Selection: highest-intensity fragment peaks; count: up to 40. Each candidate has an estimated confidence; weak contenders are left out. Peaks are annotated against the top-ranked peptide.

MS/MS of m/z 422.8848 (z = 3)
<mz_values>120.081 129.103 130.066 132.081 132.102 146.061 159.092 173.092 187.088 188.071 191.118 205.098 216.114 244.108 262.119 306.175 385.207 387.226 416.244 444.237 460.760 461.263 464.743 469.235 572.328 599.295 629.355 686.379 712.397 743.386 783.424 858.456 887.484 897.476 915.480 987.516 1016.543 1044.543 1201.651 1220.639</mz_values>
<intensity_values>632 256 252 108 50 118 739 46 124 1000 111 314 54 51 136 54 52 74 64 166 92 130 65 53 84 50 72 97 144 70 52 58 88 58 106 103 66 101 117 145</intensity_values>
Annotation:
205.098,y1 +W
262.119,y2 +G
444.237,b3 +RTW
572.328,b4 +K
629.355,b5 +G
187.088,y1-H2O
244.108,y2-H2O
306.175,b5-H2O^2+
712.397,b6-H2O
783.424,b7-H2O
987.516,b9-H2O
1044.543,b10-H2O
416.244,a3
173.092,int. TA
120.081,imm(F)
159.092,imm(W)
Match: RTWKGTAFGGW
Confidence: very strong, 99%
Also possible: none
Molecular formula: C60H83N17O14; Calculated monoisotopic mass: 1265.6305 Da; Precursor error: +1.6 ppm; Explained intensity: 47%; Source protein: Alcohol dehydrogenase class-3 (ADH5, P11766); Position in protein: 312-322; Organism: Homo sapiens; Measured neutral mass: 1265.633 Da

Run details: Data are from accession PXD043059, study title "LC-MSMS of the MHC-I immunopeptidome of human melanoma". Taxonomy: Homo sapiens. The sample: extract: MHC class I immunoprecipitated peptides. Enzyme: none (no digestion step). Instrument used: orbitrap.